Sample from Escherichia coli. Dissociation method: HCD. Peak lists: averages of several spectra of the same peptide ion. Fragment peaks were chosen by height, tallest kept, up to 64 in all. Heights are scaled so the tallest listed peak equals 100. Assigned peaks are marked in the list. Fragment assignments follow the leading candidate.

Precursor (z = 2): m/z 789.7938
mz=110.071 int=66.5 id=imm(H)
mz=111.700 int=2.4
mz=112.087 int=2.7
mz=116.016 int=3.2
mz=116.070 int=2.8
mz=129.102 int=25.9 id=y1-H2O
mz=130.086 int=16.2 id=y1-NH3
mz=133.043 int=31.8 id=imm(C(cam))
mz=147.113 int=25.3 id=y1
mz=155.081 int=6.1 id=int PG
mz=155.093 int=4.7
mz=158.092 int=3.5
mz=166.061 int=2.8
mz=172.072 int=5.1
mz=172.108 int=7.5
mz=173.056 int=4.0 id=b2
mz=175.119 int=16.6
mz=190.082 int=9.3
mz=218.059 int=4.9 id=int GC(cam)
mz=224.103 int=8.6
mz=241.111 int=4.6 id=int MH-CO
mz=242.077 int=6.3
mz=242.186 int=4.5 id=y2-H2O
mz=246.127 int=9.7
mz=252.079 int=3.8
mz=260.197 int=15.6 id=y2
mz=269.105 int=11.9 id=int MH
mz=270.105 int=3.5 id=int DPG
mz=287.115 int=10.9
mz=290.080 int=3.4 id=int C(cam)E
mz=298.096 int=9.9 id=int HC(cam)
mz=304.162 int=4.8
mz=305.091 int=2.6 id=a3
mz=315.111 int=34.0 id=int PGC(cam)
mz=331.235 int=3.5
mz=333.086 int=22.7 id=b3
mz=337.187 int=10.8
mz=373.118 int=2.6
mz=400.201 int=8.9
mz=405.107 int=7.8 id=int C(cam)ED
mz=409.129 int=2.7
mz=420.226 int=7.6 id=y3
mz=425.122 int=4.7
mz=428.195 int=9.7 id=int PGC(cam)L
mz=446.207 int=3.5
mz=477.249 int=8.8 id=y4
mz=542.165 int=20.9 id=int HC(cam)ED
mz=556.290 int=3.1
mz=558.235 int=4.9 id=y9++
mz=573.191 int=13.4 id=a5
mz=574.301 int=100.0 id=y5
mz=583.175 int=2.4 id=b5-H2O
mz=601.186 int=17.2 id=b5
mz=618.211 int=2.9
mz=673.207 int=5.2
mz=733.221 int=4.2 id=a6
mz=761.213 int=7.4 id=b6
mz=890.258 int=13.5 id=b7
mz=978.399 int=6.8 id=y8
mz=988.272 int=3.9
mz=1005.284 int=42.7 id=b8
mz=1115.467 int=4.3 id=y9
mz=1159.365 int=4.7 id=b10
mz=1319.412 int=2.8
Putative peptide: DGC(cam)MHC(cam)EDPGC(cam)LK (prob. 0.99)
Modified residues: carbamidomethylation on C3, carbamidomethylation on C6 and carbamidomethylation on C11 | Elemental formula: C60H95N19O23S4 | Calculated monoisotopic mass: 1577.5731 Da | Matched intensity: 78% | Source protein: Formate dehydrogenase, nitrate-inducible, iron-sulfur subunit (fdnH, P0AAJ3)